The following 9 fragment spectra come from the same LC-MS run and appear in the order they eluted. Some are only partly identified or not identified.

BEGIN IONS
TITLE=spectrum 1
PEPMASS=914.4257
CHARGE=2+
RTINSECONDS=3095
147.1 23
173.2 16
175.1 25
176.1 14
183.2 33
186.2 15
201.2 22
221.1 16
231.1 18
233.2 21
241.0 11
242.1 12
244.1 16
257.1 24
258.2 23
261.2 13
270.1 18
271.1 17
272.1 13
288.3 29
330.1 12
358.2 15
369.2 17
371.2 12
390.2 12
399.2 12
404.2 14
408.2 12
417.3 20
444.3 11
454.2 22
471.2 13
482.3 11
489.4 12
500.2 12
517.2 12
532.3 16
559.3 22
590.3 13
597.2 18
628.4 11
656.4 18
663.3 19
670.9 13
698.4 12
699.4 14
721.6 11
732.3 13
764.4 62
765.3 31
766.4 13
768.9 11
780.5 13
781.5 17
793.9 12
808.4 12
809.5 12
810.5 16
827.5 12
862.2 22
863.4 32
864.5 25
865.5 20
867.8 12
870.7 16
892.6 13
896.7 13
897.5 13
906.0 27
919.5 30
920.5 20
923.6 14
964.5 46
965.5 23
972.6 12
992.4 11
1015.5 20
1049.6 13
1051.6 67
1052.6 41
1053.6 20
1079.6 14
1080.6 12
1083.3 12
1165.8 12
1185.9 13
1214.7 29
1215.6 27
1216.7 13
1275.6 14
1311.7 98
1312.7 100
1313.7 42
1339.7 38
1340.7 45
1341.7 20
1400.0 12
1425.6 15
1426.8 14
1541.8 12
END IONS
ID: not identified
Measured neutral mass: 1826.837 Da

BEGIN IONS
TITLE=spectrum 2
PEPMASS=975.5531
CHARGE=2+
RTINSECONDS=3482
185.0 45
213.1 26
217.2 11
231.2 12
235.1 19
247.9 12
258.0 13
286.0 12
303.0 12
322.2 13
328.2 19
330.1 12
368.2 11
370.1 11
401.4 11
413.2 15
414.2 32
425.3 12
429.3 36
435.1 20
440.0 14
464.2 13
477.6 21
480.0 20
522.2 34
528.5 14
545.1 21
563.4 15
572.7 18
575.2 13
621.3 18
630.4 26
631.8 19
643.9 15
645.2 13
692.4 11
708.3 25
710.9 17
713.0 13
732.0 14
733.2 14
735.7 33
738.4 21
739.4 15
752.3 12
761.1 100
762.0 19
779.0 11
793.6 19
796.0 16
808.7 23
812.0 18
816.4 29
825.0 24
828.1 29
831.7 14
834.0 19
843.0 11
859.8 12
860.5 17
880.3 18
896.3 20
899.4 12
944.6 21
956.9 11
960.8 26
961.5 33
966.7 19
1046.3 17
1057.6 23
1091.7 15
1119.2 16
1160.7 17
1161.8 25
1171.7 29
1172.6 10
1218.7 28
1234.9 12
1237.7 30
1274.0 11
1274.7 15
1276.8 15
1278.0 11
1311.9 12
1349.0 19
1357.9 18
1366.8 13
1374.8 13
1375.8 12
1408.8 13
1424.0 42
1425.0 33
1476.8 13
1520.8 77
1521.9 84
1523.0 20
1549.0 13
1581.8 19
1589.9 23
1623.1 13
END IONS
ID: no reliable match
Measured neutral mass: 1949.092 Da

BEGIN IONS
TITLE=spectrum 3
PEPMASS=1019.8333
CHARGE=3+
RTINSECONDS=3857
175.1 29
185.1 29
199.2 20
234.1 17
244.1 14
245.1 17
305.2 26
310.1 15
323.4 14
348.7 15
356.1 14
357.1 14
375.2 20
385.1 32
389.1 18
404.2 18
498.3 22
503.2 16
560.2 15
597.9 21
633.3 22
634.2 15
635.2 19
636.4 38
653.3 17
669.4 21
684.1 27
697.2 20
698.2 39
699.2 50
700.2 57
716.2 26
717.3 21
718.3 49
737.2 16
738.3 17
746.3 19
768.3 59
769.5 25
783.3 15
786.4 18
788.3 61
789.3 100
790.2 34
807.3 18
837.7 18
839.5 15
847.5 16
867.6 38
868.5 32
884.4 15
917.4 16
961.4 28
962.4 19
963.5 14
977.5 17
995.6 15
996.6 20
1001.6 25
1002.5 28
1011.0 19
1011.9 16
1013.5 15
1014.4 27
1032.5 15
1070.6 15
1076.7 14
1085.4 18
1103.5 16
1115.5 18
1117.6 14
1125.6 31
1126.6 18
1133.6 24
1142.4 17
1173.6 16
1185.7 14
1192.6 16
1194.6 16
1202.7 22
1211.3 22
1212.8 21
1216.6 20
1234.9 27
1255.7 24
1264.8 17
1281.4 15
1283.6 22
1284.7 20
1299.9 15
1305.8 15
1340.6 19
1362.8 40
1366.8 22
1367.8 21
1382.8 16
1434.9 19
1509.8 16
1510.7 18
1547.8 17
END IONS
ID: RLDVGGAVVEESATYFQ(deam)TTAHSTPFSASK - 0.55 or RLDVGGAVVEESATYFQTTAHSTPFSASK selected as M+1 - 0.40
Either deamidation, or the instrument picked a heavier isotope.
Measured neutral mass: 3056.478 Da
Peak labels (top candidate): [(234.1, "y2"), (305.2, "y3"), (375.2, "y4-NH3"), (385.1, "b3"), (636.4, "y6"), (669.4, "b7"), (737.2, "y7"), (768.3, "b8"), (769.5, "b8+i"), (837.7, "y15²⁺"), (867.6, "b9"), (961.4, "y9"), (962.4, "y9+i"), (996.6, "b10"), (1013.5, "b19²⁺"), (1032.5, "y10"), (1117.6, "b21²⁺"), (1125.6, "b11"), (1126.6, "b11+i"), (1133.6, "y11"), (1194.6, "b12-H2O"), (1202.7, "b23-H2O²⁺"), (1212.8, "b12"), (1216.6, "y12-H2O"), (1283.6, "b13"), (1284.7, "b13+i"), (1510.7, "y14"), (1547.8, "b15")]

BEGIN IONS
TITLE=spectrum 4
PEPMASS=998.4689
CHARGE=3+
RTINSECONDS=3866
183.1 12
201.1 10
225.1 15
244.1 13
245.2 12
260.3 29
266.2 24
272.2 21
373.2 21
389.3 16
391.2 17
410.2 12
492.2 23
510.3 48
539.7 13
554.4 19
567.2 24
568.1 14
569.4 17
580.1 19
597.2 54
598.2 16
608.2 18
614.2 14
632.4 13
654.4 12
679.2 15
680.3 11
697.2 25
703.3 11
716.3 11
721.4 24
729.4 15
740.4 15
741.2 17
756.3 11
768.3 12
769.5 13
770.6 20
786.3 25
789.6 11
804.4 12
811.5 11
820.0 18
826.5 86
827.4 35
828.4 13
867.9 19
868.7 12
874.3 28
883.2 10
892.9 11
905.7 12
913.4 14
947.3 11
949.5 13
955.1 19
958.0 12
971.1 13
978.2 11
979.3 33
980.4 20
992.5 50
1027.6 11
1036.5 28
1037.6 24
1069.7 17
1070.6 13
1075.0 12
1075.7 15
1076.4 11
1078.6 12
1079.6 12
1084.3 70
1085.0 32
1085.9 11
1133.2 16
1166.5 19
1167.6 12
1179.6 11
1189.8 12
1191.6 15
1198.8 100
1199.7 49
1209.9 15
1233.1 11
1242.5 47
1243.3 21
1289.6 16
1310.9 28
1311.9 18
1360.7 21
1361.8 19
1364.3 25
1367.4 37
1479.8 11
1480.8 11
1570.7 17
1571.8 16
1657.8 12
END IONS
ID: (fo)-SAATHSPMM(ox)QVASGNGDRDPLPPGWEIK - 0.40 or (fo)-SAATHSPM(ox)MQVASGNGDRDPLPPGWEIK - 0.30 or another sequence or form - 0.30
Same sequence; the site is what is uncertain.
Measured neutral mass: 2992.385 Da
Peak labels (top candidate): [(260.3, "y2"), (389.3, "y3"), (632.4, "y5"), (654.4, "y11²⁺"), (729.4, "y6"), (786.3, "b16²⁺"), (811.5, "b8"), (826.5, "y7"), (827.4, "y7+i"), (979.3, "b19²⁺"), (992.5, "parent-H2O³⁺"), (1036.5, "y9"), (1075.7, "b21-H2O²⁺"), (1084.3, "b21²⁺"), (1133.2, "b22²⁺"), (1367.4, "b26²⁺"), (1479.8, "y13"), (1480.8, "y13+i")]

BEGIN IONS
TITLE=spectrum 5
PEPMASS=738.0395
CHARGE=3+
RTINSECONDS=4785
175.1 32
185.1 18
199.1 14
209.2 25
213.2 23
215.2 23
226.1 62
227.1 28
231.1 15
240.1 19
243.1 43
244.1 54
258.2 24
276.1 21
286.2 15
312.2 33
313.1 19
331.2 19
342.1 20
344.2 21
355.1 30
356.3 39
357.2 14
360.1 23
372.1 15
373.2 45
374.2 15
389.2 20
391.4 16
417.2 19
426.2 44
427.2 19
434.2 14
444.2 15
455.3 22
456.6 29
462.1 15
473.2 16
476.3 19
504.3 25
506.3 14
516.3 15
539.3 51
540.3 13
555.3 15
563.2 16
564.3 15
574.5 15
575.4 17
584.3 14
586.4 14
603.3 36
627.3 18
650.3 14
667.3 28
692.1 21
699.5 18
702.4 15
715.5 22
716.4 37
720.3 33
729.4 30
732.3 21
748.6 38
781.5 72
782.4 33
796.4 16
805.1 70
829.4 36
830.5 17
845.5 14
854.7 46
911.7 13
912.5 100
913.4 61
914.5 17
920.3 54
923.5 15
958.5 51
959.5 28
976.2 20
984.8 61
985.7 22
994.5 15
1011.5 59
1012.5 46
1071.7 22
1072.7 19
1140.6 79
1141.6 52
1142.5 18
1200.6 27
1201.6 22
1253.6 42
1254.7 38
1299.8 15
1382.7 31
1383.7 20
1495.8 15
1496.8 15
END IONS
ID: DKEMVLLEIEVMNQLNHR selected as M+1 - 0.55 or another sequence or form - 0.45
Measured neutral mass: 2211.097 Da (M+1 peak)
Peak labels: [(175.1, "y1"), (226.1, "b2-H2O"), (244.1, "b2"), (312.2, "y2"), (355.1, "b3-H2O"), (373.2, "b3"), (374.2, "b3+i"), (391.4, "y6²⁺"), (426.2, "y3"), (476.3, "a4"), (504.3, "b4"), (506.3, "y8²⁺"), (539.3, "y4"), (540.3, "y4+i"), (603.3, "b5"), (627.3, "y10²⁺"), (650.3, "b11²⁺ or y5-NH3"), (667.3, "y5"), (692.1, "y11²⁺"), (716.4, "b6"), (748.6, "y12²⁺"), (781.5, "y6"), (782.4, "y6+i"), (805.1, "y13²⁺"), (829.4, "b7"), (830.5, "b7+i"), (854.7, "y14²⁺"), (912.5, "y7"), (913.4, "y7+i"), (920.3, "y15²⁺"), (958.5, "b8"), (959.5, "b8+i"), (984.8, "y16²⁺"), (994.5, "y8-NH3"), (1011.5, "y8"), (1012.5, "y8+i"), (1071.7, "b9"), (1072.7, "b9+i"), (1140.6, "y9"), (1141.6, "y9+i"), (1200.6, "b10"), (1201.6, "b10+i"), (1253.6, "y10"), (1254.7, "y10+i"), (1299.8, "b11"), (1382.7, "y11"), (1383.7, "y11+i"), (1495.8, "y12"), (1496.8, "y12+i")]

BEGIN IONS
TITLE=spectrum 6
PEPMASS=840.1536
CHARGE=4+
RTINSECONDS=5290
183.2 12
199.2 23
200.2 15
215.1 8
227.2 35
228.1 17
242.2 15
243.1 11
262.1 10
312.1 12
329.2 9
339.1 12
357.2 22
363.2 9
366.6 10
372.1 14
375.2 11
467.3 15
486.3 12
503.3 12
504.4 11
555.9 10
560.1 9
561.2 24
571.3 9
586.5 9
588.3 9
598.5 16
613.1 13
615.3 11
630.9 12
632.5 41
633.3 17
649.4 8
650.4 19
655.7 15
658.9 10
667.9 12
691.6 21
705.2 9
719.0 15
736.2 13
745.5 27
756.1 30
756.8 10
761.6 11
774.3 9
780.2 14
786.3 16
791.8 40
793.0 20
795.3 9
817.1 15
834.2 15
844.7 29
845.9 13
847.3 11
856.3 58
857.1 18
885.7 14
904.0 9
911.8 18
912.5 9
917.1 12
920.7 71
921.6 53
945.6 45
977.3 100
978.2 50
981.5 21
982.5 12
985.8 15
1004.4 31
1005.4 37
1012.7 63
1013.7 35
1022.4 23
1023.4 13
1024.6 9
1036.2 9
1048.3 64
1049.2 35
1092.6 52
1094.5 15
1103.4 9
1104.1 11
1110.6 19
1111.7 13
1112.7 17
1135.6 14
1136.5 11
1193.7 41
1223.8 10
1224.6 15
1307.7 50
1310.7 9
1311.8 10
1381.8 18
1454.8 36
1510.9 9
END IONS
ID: QVEQEKC(triox)ELQAALEEAEASLEHEEGKILR - 0.45 or QVEQEKC(triox)EIQAALEEAEASLEHEEGKILR - 0.45 or another sequence or form - 0.10
Mass alone cannot separate the I and L versions.
Measured neutral mass: 3356.585 Da
Peak labels (top candidate): [(329.2, "a3"), (339.1, "b3-H2O"), (357.2, "b3"), (467.3, "b4-H2O"), (555.9, "y9²⁺"), (586.5, "y5"), (632.5, "b10²⁺"), (667.9, "b11²⁺"), (691.6, "y12²⁺"), (756.1, "y13²⁺"), (791.8, "y14²⁺"), (844.7, "y7"), (856.3, "y15²⁺"), (920.7, "y16²⁺"), (977.3, "y17²⁺"), (981.5, "y8"), (982.5, "y8+i"), (1004.4, "b8-H2O"), (1005.4, "b8-NH3"), (1012.7, "y18²⁺"), (1022.4, "b8"), (1023.4, "b8+i"), (1048.3, "y19²⁺"), (1110.6, "y9"), (1111.7, "y9+i"), (1135.6, "b9"), (1136.5, "b9+i"), (1223.8, "y10"), (1310.7, "y11"), (1381.8, "y12"), (1510.9, "y13")]

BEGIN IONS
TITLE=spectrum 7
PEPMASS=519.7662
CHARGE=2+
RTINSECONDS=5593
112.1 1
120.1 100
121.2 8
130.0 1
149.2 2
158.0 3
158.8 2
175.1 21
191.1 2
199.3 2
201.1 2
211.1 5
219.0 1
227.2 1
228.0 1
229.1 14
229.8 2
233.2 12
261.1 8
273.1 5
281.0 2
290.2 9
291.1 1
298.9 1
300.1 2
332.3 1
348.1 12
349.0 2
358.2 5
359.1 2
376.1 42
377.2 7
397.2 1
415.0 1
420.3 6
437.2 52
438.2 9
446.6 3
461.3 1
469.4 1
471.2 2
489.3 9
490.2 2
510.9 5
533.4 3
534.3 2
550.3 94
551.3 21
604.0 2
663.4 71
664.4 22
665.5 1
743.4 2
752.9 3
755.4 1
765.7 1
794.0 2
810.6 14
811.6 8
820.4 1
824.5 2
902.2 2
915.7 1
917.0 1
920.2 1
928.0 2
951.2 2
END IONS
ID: (fo)-EAFLLFDR - 0.50 or another sequence or form - 0.50
Measured neutral mass: 1037.518 Da
Peak labels: [(120.1, "immonium F"), (158.0, "b1"), (175.1, "y1"), (211.1, "b2-H2O"), (229.1, "b2"), (273.1, "y2-NH3"), (290.2, "y2"), (348.1, "a3"), (358.2, "b3-H2O"), (376.1, "b3"), (377.2, "b3+i"), (420.3, "y3-NH3"), (437.2, "y3"), (438.2, "y3+i"), (489.3, "b4"), (490.2, "b4+i"), (510.9, "parent-H2O²⁺"), (533.4, "y4-NH3"), (550.3, "y4"), (551.3, "y4+i"), (663.4, "y5"), (664.4, "y5+i"), (810.6, "y6"), (811.6, "y6+i")]

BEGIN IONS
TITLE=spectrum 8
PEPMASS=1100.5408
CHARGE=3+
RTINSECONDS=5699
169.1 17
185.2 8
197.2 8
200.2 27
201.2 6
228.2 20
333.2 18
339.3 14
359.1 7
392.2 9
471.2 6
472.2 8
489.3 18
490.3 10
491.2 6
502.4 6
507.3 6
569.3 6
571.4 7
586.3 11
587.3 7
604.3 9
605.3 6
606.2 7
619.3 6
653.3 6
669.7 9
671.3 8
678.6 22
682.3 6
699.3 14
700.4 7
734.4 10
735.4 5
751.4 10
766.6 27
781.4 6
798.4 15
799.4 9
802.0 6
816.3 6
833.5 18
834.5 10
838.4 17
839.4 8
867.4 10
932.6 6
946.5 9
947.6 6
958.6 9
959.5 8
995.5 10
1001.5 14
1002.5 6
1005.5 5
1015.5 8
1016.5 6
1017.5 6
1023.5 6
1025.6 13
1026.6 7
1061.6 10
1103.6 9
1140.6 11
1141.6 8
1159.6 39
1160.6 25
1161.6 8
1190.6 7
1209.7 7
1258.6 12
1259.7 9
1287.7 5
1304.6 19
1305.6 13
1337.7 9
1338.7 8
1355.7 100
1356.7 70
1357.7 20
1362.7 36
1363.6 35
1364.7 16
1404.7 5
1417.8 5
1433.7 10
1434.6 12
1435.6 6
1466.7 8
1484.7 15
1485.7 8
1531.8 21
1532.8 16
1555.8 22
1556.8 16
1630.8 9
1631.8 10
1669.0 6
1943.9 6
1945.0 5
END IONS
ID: NINEDIVKVDFEDVIAEPVGTYSFDGVWK selected as M+1 - 0.15 or NIN(deam)EDIVKVDFEDVIAEPVGTYSFDGVWK - 0.15 or another sequence or form - 0.70
Either deamidation, or the instrument picked a heavier isotope.
Measured neutral mass: 3298.601 Da (M+1 peak)
Peak labels (top candidate): [(200.2, "a2"), (228.2, "b2"), (333.2, "y2"), (471.2, "b4"), (472.2, "y4-NH3"), (489.3, "y4"), (569.3, "b5-NH3"), (586.3, "b5"), (604.3, "y5"), (678.6, "y12²⁺"), (682.3, "b6-NH3"), (699.3, "b6"), (700.4, "b6+i"), (734.4, "y6-NH3"), (735.4, "y6-NH3+i"), (751.4, "y6"), (766.6, "b13²⁺"), (781.4, "b7-NH3"), (798.4, "b7"), (799.4, "b7+i"), (838.4, "y7"), (839.4, "y7+i"), (1001.5, "y8"), (1002.5, "y8+i"), (1025.6, "b9"), (1026.6, "b9+i"), (1061.6, "b19-H2O²⁺"), (1140.6, "b10"), (1141.6, "b10+i"), (1159.6, "y10"), (1160.6, "y10+i"), (1258.6, "y11"), (1287.7, "b11"), (1337.7, "y12-H2O"), (1355.7, "y12"), (1356.7, "y12+i"), (1434.6, "b26²⁺"), (1466.7, "y13-H2O"), (1484.7, "y13"), (1485.7, "y13+i"), (1531.8, "b13"), (1532.8, "b13+i"), (1555.8, "y14"), (1556.8, "y14+i"), (1630.8, "b14"), (1631.8, "b14+i"), (1669.0, "y15"), (1943.9, "b17"), (1945.0, "b17+i")]

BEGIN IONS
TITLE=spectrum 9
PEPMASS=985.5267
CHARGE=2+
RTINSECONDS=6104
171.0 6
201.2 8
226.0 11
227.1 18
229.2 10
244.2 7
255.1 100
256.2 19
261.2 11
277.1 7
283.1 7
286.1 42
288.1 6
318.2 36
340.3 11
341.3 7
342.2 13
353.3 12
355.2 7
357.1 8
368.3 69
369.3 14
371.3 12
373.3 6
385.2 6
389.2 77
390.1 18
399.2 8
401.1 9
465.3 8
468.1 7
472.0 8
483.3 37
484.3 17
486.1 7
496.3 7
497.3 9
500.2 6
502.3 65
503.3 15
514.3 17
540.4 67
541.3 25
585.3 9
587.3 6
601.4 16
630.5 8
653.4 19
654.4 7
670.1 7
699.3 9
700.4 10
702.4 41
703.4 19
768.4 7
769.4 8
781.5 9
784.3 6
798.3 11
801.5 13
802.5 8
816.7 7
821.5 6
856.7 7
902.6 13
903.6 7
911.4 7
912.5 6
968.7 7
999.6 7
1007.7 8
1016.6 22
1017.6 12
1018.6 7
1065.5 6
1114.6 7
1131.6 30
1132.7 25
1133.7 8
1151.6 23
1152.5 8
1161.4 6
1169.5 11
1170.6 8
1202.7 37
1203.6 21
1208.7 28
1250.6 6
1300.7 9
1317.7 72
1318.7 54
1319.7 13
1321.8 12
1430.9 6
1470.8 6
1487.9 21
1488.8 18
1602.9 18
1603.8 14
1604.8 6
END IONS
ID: (fo)-IILDGLDADNTVTVIAGNK - 0.85 or another sequence or form - 0.15
Backbone bonds with an ion: 16 of 18
Measured neutral mass: 1969.039 Da
Peak labels: [(227.1, "a2"), (244.2, "y2-NH3"), (255.1, "b2"), (261.2, "y2"), (318.2, "y3"), (340.3, "a3"), (368.3, "b3"), (369.3, "b3+i"), (371.3, "y4-H2O"), (389.2, "y4"), (390.1, "y4+i"), (465.3, "b4-H2O"), (483.3, "b4"), (502.3, "y5"), (503.3, "y5+i"), (540.4, "b5"), (541.3, "b5+i"), (601.4, "y6"), (653.4, "b6"), (654.4, "b6+i"), (702.4, "y7"), (703.4, "y7+i"), (768.4, "b7"), (801.5, "y8"), (802.5, "y8+i"), (821.5, "b8-H2O"), (902.6, "y9"), (903.6, "y9+i"), (999.6, "y10-NH3"), (1016.6, "y10"), (1017.6, "y10+i"), (1114.6, "y11-NH3"), (1131.6, "y11"), (1132.7, "y11+i"), (1151.6, "b11-H2O"), (1152.5, "b11-H2O+i"), (1169.5, "b11"), (1170.6, "b11+i"), (1202.7, "y12"), (1203.6, "y12+i"), (1250.6, "b12-H2O"), (1300.7, "y13-NH3"), (1317.7, "y13"), (1318.7, "y13+i"), (1430.9, "y14"), (1470.8, "y15-NH3"), (1487.9, "y15"), (1488.8, "y15+i"), (1602.9, "y16"), (1603.8, "y16+i")]

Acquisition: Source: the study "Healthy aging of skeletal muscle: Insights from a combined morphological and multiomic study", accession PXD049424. Taxonomy: Homo sapiens. Label-free proteomic profiling of healthy human skeletal muscle biopsies from two groups, to describe molecular differences in muscle under physiological conditions. The proteomes of the two groups were compared as part of a combined morphological, transcriptomic and proteomic study. The sample: material: skeletal muscle biopsy; clinical group: healthy (no neuromuscular disorder); extract: whole tissue protein lysate, tryptic digest. Digestion of the proteins employed trypsin. These are HCD spectra acquired on Orbitrap Fusion Lumos. MS2 resolution: low (0.5 m/z tolerance).